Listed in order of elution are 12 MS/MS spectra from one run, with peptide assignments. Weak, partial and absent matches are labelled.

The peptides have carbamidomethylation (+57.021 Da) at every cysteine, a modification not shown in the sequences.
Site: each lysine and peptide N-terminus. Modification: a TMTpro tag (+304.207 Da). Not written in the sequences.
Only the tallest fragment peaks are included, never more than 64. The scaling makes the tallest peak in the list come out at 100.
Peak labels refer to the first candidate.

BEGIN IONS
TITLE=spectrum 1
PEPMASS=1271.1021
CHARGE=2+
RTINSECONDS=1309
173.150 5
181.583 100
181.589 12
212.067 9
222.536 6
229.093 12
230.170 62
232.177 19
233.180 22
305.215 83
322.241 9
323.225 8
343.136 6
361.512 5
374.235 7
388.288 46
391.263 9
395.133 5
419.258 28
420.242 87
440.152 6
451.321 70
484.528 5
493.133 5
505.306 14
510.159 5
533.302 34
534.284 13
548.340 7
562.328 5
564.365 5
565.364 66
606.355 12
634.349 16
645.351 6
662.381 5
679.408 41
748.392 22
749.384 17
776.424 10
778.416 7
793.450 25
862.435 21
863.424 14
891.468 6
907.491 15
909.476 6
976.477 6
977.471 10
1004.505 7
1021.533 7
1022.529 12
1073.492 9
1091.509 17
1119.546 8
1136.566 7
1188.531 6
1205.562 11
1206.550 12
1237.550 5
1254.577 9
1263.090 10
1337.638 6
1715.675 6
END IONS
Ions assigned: 305.215 tag ion, 451.321 y1, 565.364 y2, 679.408 y3, 533.302 b2, 419.258 b1, 793.450 y4, 748.392 b4, 862.435 b5, 634.349 b3, 907.491 y5, 505.306 a2, 606.355 a3, 776.424 y4-NH3, 391.263 a1, 1073.492 b7-NH3, 1119.546 y7-NH3, 1021.533 y6, 1136.566 y7, 1004.505 y6-NH3, 548.340 y2-NH3, 343.136 internal-NNN, 976.477 b6, 1337.638 y9, 662.381 y3-NH3
Call: NNTNNNNNSNN(deam)NNNNNK [0.40]; or NNTNNNN(deam)NSNNNNNNNK [0.30]; or NNTNNNNNSNNN(deam)NNNNK [0.10]; or NNTNNN(deam)NNSNNNNNNNK [0.05]
Same sequence; the site is what is uncertain.
Measured neutral mass: 2540.190 Da

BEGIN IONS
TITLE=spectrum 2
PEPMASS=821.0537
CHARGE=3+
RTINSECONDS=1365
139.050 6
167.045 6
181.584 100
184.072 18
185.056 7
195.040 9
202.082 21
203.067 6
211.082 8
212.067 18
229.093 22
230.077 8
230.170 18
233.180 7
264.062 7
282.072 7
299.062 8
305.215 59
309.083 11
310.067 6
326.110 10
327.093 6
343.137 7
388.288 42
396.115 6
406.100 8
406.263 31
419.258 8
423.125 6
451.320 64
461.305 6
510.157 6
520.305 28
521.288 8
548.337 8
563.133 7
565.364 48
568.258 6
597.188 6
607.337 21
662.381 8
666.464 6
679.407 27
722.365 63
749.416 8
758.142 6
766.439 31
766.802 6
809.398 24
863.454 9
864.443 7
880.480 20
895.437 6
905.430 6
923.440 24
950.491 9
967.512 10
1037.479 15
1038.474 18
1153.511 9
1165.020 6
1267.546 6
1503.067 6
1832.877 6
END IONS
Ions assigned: 451.320 y1, 722.365 b4, 305.215 tag ion, 565.364 y2, 406.263 b1, 766.439 y4, 520.305 b2, 679.407 y3, 809.398 b5, 923.440 b6, 229.093 internal-NN, 202.082 internal-NS, 607.337 b3, 880.480 y5, 1038.474 b7+i, 184.072 internal-NS-H2O, 1037.479 b7, 967.512 y6, 950.491 y6-NH3, 863.454 y5-NH3, 548.337 y2-NH3, 749.416 y4-NH3, 230.077 internal-NN(deam), 662.381 y3-NH3, 343.137 internal-NNN, 185.056 internal-SD-H2O, 905.430 b6-H2O, 203.067 internal-SD
Call: TNSDSNNNN(deam)NNSNSNNK [0.25]; or TNSDSNNNNN(deam)NSNSNNK [0.20]; or TNSDSNNNNNN(deam)SNSNNK [0.15]; or TNSDSNNN(deam)NNNSNSNNK [0.15]
Measured neutral mass: 2460.139 Da

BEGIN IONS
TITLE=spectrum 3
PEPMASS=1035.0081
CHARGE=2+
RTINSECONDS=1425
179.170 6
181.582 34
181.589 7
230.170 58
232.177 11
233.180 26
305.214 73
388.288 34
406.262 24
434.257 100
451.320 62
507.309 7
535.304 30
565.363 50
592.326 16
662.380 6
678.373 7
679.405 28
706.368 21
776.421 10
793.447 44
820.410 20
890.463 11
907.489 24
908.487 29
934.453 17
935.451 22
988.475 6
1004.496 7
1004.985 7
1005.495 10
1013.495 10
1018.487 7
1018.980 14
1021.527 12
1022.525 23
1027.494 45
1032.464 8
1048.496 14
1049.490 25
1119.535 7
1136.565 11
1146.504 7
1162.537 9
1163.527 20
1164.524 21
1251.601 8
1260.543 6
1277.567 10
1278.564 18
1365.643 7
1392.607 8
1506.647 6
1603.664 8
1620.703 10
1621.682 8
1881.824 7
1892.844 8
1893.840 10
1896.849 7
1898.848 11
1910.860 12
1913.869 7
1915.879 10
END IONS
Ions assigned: no ion series assigned
Call: unassigned
Measured neutral mass: 2068.002 Da

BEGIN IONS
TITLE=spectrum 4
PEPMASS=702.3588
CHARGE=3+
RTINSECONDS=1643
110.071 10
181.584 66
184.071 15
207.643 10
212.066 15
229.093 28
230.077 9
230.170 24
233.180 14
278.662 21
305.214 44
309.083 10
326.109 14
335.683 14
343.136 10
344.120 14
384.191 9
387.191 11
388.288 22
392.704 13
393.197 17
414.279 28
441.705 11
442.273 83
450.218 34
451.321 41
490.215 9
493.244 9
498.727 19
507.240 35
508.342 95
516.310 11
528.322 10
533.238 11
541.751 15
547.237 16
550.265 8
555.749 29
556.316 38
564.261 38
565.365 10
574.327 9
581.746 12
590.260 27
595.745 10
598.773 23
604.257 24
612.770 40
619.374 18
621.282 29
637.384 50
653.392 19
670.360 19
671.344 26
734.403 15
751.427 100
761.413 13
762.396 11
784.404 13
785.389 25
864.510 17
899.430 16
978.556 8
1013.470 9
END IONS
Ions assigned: 751.427 y4, 508.342 y2, 442.273 b1, 637.384 y3, 305.214 tag ion, 451.321 y1, 612.770 b8-NH3²⁺, 556.316 b2, 564.261 b7²⁺, 507.240 b6²⁺, 450.218 b5²⁺, 621.282 b8²⁺, 555.749 b7-NH3²⁺, 229.093 internal-NN, 414.279 a1, 785.389 b4, 278.662 b2²⁺, 670.360 b3, 498.727 b6-NH3²⁺, 619.374 y3-H2O, 393.197 b4²⁺, 864.510 y5, 899.430 b5, 734.403 y4-NH3, 335.683 b3²⁺, 344.120 internal-NNN(deam), 441.705 b5-NH3²⁺, 528.322 a2, 110.071 Imm-H, 343.136 internal-NNN, 384.191 b4-H2O²⁺, 230.077 internal-NN(deam), 1013.470 b6, 978.556 y6
Call: HNNN(deam)NNNNINEGK [0.50]; or HNNNN(deam)NNNINEGK [0.45]
Same sequence; the site is what is uncertain.
Measured neutral mass: 2104.055 Da

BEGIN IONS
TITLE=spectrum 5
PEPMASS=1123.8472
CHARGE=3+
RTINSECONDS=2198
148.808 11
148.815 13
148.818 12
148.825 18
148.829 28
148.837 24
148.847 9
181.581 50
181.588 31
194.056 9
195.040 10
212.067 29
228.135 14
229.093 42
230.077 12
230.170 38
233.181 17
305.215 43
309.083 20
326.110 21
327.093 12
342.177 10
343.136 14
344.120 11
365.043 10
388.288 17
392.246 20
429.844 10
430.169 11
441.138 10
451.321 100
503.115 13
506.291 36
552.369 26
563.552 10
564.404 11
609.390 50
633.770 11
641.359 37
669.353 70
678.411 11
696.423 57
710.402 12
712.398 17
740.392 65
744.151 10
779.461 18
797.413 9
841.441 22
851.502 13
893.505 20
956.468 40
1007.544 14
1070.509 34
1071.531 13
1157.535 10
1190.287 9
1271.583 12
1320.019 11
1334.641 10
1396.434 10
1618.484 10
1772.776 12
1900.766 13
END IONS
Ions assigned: 451.321 y1, 669.353 b3, 740.392 b4, 696.423 y4, 609.390 y3, 305.215 tag ion, 229.093 internal-NN, 956.468 b6, 641.359 a3, 506.291 b2, 1070.509 b7, 552.369 y2, 841.441 b5, 893.505 y6-CH4SO, 392.246 b1, 779.461 y5-CH4SO, 712.398 a4, 343.136 internal-NNN, 1007.544 y7-CH4SO, 228.135 internal-NL, 230.077 internal-DN, 1271.583 b9, 678.411 y4-H2O, 430.169 internal-NSNN, 344.120 internal-NNN(deam), 342.177 internal-NNL, 1157.535 b8
Call: SNYATDNSNNNNNNLNNN(deam)NNM(ox)SGTK picked at isotope +1 [0.10]; or SNYATDNSNNNNNN(deam)LNNNNNM(ox)SGTK picked at isotope +1 [0.10]; or SNYATDNSNNNN(deam)NNLNNNNNM(ox)SGTK picked at isotope +1 [0.10]; or SNYATDNSNNNNN(deam)NLNNNNNM(ox)SGTK picked at isotope +1 [0.10]
Measured neutral mass: 3368.520 Da (M+1 peak)

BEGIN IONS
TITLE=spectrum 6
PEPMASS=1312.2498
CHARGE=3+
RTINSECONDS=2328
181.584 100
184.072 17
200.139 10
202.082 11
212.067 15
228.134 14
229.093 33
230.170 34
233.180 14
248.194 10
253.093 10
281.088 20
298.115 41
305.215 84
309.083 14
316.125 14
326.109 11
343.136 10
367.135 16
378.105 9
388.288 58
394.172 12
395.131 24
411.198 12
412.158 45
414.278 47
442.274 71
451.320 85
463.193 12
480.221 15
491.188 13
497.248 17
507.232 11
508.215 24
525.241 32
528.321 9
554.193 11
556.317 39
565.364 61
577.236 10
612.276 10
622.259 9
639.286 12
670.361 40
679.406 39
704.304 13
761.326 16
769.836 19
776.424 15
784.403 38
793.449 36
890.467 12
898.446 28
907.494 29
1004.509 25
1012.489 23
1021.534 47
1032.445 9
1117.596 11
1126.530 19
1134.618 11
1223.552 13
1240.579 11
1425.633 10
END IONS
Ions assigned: 451.320 y1, 305.215 tag ion, 442.274 b1, 565.364 y2, 1021.534 y6, 414.278 a1, 298.115 internal-NSN-H2O, 670.361 b3, 679.406 y3, 556.317 b2, 784.403 b4, 793.449 y4, 229.093 internal-NN, 907.494 y5, 898.446 b5, 1004.509 y6-NH3, 395.131 internal-INS(ph), 1012.489 b6, 1126.530 b7, 184.072 internal-NS-H2O, 776.424 y4-NH3, 228.134 internal-NI, 316.125 internal-NSN, 1223.552 b8-NH3, 890.467 y5-NH3, 1240.579 b8, 202.082 internal-NS, 1134.618 y7, 1117.596 y7-NH3, 200.139 internal-NI-CO, 343.136 internal-NNN, 612.276 b8-NH3²⁺, 528.321 a2
Call: HNNNNNNNS(ph)NNINSNNINS(ph)NNINNNNNK picked at isotope +1 [0.30]; or HNNNNNNNS(ph)NNINS(ph)NNINSNNINNNNNK picked at isotope +1 [0.25]; or HNNNNNNNS(ph)NN(deam)INSNNINS(ph)NNINNNNNK [0.15]; or HNNNNNNNSNNINS(ph)NNINS(ph)NNINNNNNK picked at isotope +1 [0.10]
Measured neutral mass: 3933.728 Da (M+1 peak)

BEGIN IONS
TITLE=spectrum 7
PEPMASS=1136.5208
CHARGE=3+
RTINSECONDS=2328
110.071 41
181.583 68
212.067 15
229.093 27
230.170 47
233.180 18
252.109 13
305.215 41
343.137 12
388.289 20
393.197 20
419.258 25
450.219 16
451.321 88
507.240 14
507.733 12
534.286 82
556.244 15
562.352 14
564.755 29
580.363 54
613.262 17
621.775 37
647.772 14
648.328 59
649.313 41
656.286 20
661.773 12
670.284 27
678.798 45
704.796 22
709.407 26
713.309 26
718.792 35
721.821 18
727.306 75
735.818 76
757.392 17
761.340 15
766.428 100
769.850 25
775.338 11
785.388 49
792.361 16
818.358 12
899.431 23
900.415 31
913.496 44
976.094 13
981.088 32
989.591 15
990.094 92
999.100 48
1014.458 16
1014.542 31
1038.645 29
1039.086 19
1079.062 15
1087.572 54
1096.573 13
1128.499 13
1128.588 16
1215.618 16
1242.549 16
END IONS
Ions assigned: 766.428 y4, 451.321 y1, 534.286 b2, 735.818 b10²⁺, 727.306 b10-NH3²⁺, 648.328 b3, 580.363 y2, 785.388 b4, 678.798 b9²⁺, 913.496 y5, 305.215 tag ion, 110.071 Imm-H, 621.775 b8²⁺, 1014.542 y6, 564.755 b7²⁺, 670.284 b9-NH3²⁺, 229.093 internal-NN, 709.407 y3, 419.258 b1, 899.431 b5, 393.197 b4²⁺, 613.262 b8-NH3²⁺, 757.392 a4, 792.361 b11²⁺, 1014.458 b6, 1128.588 y7, 1242.549 b8, 1215.618 y8, 450.219 b5²⁺, 556.244 b7-NH3²⁺, 562.352 y2-H2O, 252.109 internal-NH, 1128.499 b7, 343.137 internal-NNN, 507.733 b6²⁺
Call: NDNHNN(deam)NNNNISSSSSSSSNTFGEEK [0.80]; or NDNHN(deam)NNNNNISSSSSSSSNTFGEEK [0.10]; or NDNHNNN(deam)NNNISSSSSSSSNTFGEEK [0.05]
Same sequence; the site is what is uncertain.
Measured neutral mass: 3406.541 Da

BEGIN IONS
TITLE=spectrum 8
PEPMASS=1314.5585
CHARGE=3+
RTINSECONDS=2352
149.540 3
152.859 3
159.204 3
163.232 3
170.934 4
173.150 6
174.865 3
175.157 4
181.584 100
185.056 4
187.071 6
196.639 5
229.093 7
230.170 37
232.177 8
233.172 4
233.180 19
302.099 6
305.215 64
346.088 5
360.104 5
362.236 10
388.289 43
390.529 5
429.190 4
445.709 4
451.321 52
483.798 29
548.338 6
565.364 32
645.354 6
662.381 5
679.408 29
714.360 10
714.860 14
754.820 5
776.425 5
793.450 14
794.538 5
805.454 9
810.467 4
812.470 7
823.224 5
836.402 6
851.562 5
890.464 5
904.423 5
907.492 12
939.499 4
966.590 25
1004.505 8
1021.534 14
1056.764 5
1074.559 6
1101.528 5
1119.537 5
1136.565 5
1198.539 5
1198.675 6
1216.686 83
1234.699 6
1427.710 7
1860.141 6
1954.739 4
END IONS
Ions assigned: 305.215 tag ion, 451.321 y1, 565.364 y2, 679.408 y3, 483.798 b4²⁺, 966.590 b4, 714.860 b8²⁺+i, 1021.534 y6, 793.450 y4, 907.492 y5, 714.360 b8²⁺, 362.236 b1, 1004.505 y6-NH3, 1427.710 b8, 548.338 y2-NH3, 302.099 internal-DGE, 776.425 y4-NH3, 1136.565 y7, 346.088 internal-DDD, 851.562 b3, 662.381 y3-NH3, 360.104 internal-EDD, 890.464 y5-NH3, 794.538 b2, 1119.537 y7-NH3
Call: GKGDGECDGEGEGEDDDEDDDDNNNNNK picked at isotope +1 [0.90]
Chemical formula: C134[13C]21H237N39[15N]6O72S
Calculated mass: 3939.6514 Da
Cleavages seen: 12 of 27
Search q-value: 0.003
Measured neutral mass: 3940.654 Da (M+1 peak)

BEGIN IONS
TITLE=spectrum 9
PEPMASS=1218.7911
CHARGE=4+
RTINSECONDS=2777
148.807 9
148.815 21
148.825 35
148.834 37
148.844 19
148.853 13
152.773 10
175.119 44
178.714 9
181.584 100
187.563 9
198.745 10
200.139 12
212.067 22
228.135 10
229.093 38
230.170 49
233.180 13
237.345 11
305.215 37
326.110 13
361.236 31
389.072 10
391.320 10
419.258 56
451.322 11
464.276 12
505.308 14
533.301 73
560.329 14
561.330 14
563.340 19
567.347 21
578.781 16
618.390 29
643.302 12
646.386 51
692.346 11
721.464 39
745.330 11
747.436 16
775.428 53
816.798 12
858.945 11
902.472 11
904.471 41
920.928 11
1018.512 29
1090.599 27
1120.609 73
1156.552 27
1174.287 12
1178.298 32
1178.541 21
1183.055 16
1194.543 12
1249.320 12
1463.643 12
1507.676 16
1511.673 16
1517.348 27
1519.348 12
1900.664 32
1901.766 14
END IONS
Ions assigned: 533.301 b2, 419.258 b1, 775.428 b4, 646.386 b3, 175.119 y1, 904.471 b5, 721.464 y3, 305.215 tag ion, 361.236 y3²⁺, 618.390 a3, 1018.512 b6, 1156.552 y6, 747.436 a4, 578.781 y6²⁺, 505.308 a2, 692.346 y8²⁺
Call: NNIEENTNS(ph)QM(ox)CNENRNNINNINNNNNICCDNKR picked at isotope +2 [0.30]; or NNIEENT(ph)NSQM(ox)CNENRNNINNINNNNNICCDNKR picked at isotope +2 [0.25]; or NNIEENT(ph)NSQM(ox)CNENRNNINNINNNN(deam)NICCDNKR picked at isotope +1 [0.05]
Measured neutral mass: 4871.135 Da (M+2 peak)

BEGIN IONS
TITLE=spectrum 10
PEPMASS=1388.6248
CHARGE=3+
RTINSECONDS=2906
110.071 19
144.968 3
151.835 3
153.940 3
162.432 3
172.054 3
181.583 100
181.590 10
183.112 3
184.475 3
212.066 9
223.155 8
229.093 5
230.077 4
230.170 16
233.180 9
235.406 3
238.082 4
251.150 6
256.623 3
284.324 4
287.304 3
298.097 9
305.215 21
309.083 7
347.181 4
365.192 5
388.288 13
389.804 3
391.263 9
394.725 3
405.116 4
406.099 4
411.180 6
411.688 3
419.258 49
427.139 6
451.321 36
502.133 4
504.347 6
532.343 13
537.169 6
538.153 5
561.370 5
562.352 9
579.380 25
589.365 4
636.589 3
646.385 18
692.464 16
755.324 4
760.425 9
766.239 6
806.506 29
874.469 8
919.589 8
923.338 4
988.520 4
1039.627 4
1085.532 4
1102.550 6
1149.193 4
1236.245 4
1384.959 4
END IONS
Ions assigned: 419.258 b1, 451.321 y1, 806.506 y4, 579.380 y2, 305.215 tag ion, 110.071 Imm-H, 646.385 b3, 692.464 y3, 532.343 b2, 760.425 b4, 391.263 a1, 562.352 y2-NH3, 298.097 internal-CH, 874.469 b5, 919.589 y5, 223.155 internal-HI-CO, 1102.550 b7, 504.347 a2, 411.180 internal-CHI, 427.139 internal-ECH, 251.150 internal-HI, 561.370 y2-H2O, 229.093 internal-NN, 365.192 internal-HIN, 1039.627 y6-NH3, 988.520 b6, 1085.532 b7-NH3, 230.077 internal-ND
Call: NINNNNNNDN(deam)NNNNDNNNNNNDECHINIQK picked at isotope +2 [0.05]; or NINNNNNNDNNNNNDN(deam)NNNNNDECHINIQK picked at isotope +2 [0.05]; or NINNNNNNDNNNNN(deam)DNNNNNNDECHINIQK picked at isotope +2 [0.05]; or NINNNNNNDNN(deam)NNNDNNNNNNDECHINIQK picked at isotope +2 [0.05]
Measured neutral mass: 4162.853 Da (M+2 peak)

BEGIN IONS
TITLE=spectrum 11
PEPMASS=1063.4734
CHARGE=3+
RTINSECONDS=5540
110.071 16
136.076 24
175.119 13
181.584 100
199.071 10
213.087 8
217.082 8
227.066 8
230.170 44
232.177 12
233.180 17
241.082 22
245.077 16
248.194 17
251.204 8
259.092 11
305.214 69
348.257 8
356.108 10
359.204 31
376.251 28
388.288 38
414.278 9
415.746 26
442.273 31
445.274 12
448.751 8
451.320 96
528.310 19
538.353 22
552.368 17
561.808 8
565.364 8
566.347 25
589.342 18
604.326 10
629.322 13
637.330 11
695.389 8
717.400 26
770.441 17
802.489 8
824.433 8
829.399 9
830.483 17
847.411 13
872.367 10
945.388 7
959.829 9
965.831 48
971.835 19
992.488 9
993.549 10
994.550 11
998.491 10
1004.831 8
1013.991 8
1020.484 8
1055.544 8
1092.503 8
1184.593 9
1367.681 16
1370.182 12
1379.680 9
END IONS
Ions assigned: 451.320 y1, 305.214 tag ion, 442.273 b1, 359.204 b3²⁺, 717.400 b3, 415.746 b4²⁺, 566.347 y2, 136.076 Imm-Y, 589.342 b2, 830.483 b4, 110.071 Imm-H, 994.550 b5+i, 993.549 b5, 414.278 a1, 695.389 y3, 824.433 y4, 802.489 a4, 945.388 y13-H2O²⁺
Call: HFQLYQCATLS(ph)EEDEEEEDK [0.55]; or HFQLYQCAT(ph)LSEEDEEEEDK [0.35]
Same sequence; the site is what is uncertain.
Measured neutral mass: 3187.398 Da

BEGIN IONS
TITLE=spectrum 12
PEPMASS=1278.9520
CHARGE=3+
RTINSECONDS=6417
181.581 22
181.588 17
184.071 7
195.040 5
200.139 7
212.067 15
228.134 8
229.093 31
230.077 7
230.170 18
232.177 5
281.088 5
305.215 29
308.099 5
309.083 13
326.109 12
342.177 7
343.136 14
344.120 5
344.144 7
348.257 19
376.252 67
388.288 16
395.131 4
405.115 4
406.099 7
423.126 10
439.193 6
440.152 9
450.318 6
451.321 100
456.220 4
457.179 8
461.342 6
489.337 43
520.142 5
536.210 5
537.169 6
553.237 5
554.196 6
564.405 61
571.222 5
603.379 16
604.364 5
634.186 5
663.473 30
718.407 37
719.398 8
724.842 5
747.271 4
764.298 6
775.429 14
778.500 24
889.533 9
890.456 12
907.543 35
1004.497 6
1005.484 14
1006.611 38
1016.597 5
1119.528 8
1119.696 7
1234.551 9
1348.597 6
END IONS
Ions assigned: 451.321 y1, 376.252 b1, 564.405 y2, 489.337 b2, 1006.611 y6, 718.407 b4, 907.543 y5, 229.093 internal-NN, 663.473 y3, 305.215 tag ion, 778.500 y4, 348.257 a1, 603.379 b3, 775.429 b5, 343.136 internal-NNN, 1005.484 b7, 890.456 b6, 889.533 y5-H2O, 1234.551 b9, 228.134 internal-IN, 457.179 internal-NNNN, 1119.528 b8, 1119.696 y7, 344.144 internal-VED, 342.177 internal-NNI, 200.139 internal-IN-CO, 230.077 internal-ND, 461.342 a2, 1348.597 b10, 344.120 internal-NDN, 456.220 internal-NNNI
Call: AINDGN(deam)DNDNNNNNNINNNNNNIVEDVLK [0.95]
Chemical formula: C142[13C]14H250N46[15N]4O62
Calculated mass: 3833.8298 Da
Cleavages seen: 17 of 28
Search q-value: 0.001
Measured neutral mass: 3833.834 Da

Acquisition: Derived from Plasmodium falciparum 3D7. Conditions of this sample: strain: 3D7; material: schizonts; treatment: compound 2 for 2 h then washout for 15 min; extract: phosphopeptides (SMOAC TiO2 and Fe-NTA), high pH reversed-phase fraction; tmt mix: PKG-GFP control, pkg T695A and pkg T695E lines (rapamycin treated), 3 biological x 2 technical replicates; fraction: 4. Enzyme used for proteolysis: trypsin. Acquisition details: instrument Orbitrap Eclipse, fragmentation HCD.